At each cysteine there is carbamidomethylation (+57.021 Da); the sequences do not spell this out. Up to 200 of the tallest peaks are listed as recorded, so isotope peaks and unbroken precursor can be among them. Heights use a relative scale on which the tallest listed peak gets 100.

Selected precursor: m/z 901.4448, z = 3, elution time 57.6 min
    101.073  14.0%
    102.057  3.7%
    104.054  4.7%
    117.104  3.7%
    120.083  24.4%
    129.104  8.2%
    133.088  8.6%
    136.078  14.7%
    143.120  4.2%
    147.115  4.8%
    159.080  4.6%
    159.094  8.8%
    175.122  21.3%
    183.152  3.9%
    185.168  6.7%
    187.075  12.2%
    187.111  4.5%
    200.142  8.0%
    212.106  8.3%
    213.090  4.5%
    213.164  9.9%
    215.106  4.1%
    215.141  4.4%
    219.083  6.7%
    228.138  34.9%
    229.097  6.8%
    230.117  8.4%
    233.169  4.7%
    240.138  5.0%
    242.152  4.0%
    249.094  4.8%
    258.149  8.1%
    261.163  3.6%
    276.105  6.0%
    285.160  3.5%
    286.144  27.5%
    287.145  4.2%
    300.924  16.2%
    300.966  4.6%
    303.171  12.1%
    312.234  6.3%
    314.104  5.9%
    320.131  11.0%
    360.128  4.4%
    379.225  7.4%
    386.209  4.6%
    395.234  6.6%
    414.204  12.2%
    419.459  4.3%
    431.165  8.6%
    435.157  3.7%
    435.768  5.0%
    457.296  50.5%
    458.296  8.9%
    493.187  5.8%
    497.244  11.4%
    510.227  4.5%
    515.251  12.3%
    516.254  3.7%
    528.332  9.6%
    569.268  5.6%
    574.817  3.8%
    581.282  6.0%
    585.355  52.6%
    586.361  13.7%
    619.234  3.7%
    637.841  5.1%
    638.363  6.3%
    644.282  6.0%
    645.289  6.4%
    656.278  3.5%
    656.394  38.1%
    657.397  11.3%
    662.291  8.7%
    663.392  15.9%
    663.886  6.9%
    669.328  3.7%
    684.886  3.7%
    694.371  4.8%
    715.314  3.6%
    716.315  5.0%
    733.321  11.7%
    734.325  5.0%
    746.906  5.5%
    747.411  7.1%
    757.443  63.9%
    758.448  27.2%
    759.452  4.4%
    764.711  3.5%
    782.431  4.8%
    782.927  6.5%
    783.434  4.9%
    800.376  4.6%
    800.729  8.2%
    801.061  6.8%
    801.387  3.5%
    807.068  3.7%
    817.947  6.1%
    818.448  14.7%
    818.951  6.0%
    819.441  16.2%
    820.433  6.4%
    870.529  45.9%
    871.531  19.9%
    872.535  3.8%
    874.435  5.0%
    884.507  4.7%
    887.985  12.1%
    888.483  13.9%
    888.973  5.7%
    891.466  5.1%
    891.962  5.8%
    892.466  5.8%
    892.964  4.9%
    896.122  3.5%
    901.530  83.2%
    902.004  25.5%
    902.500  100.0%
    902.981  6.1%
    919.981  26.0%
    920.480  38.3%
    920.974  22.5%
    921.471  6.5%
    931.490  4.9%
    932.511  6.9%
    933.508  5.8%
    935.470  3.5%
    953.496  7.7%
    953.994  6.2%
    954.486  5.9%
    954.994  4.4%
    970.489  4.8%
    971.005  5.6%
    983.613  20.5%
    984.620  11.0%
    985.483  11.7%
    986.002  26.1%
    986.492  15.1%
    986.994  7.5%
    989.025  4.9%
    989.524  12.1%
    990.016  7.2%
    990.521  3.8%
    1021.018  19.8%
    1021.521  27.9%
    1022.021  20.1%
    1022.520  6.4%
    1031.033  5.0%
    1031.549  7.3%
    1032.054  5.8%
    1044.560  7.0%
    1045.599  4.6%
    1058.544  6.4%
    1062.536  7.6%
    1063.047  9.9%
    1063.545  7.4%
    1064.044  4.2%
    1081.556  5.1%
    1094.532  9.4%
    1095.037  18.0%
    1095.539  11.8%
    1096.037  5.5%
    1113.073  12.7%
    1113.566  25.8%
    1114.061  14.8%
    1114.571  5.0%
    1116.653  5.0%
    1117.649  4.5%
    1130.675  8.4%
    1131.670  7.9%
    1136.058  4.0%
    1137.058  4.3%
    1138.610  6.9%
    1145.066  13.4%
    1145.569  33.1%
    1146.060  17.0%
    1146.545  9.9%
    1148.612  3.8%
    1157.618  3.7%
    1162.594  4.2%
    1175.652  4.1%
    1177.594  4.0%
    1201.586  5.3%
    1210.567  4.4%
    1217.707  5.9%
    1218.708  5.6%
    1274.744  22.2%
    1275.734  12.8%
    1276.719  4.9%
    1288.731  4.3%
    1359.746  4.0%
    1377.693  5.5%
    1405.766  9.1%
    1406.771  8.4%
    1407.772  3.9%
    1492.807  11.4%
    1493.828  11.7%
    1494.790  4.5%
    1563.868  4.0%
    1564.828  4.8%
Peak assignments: y1 +R = 175.122, y4 +PGK = 457.296, y5 +A = 528.332, y6 +G = 585.355, y7 +A = 656.394, y8 +T = 757.443, y8^2 = 379.225, y9 +L = 870.529, y9^2 = 435.768, y10 +L = 983.613, y11 +F = 1130.675, y12 +S = 1217.707, y13 +G = 1274.744, y14 +M = 1405.766, y15 +S = 1492.807, y15^2 = 746.906, y16 +A = 1563.868, y16^2 = 782.431, y17^2 +A = 817.947, y18^2 +M(+15.99) = 891.466, y19^2 +G = 919.981, y21^2 +AM = 1021.018, y22^2 +M(+15.99) = 1094.532, y23^2 +T = 1145.066, b2 +AD = 187.075, b3 +V = 286.144, b4 +Q = 414.204, b5 +T = 515.251, b6 +M(+15.99) = 662.291, b7 +A = 733.321, y19-64^2 = 887.985, y21-64^2 = 989.025, y22-64^2 = 1062.536, y23-18^2 = 1136.058, b5-18 = 497.244, b6-18 = 644.282, b7-64 = 669.328, b7-18 = 715.314, b8-64 = 800.376, a2 = 159.080, a3 = 258.149, a4 = 386.209, int DV-28 = 187.111, int VQ-28 = 200.142, int QT-18 = 212.106, int DV = 215.106, int LT = 215.141, int M(+15.99)A = 219.083, int VQ = 228.138, int QT = 230.117, int FL-28 = 233.169, int TM(+15.99) = 249.094, int FL = 261.163, int GM(+15.99)A = 276.105, int TM(+15.99)A = 320.131, Q immonium = 101.073, M immonium = 104.054, F immonium = 120.083, b3+i = 287.145, y4+i = 458.296, b5+i = 516.254, y6+i = 586.361, y7+i = 657.397, b7+i = 734.325, y15^2+i = 747.411, y8+i = 758.448, y8+2i = 759.452, y16^2+i = 782.927, y16^2+2i = 783.434, y9+i = 871.531, y9+2i = 872.535, y19-64^2+i = 888.483, y18^2+i = 891.962, y18^2+2i = 892.466, y18^2+3i = 892.964, y19^2+i = 920.480, y19^2+2i = 920.974, y19^2+3i = 921.471, y10+i = 984.620, y21^2+i = 1021.521, y21^2+2i = 1022.021, y21^2+3i = 1022.520, y22^2+i = 1095.037, y22^2+2i = 1095.539, y22^2+3i = 1096.037, y11+i = 1131.670, y23^2+i = 1145.569, y12+i = 1218.708, y14+i = 1406.771, y14+2i = 1407.772
Best candidate: ADVQTM(+15.99)AMGM(+15.99)AASMGSFLLTAGAPGKR - secure, 99%
Molecular formula: C112H188N32O37S4
Theoretical neutral mass: 2701.2696 Da
Precursor error: +15.9 ppm
Backbone bonds with an ion: 23 of 26
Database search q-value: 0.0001
Protein's organism: Brochothrix thermosphacta
Stretches of unproven order: A1-D2, P24-K26

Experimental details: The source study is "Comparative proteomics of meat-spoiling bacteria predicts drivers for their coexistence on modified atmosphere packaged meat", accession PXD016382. Sample details: material: bacterial cells; medium: meat simulation medium; time: exponential growth phase. Enzymatic digestion was performed using trypsin. For these measurements the instrument was Q Exactive HF-X and fragmentation was done by HCD.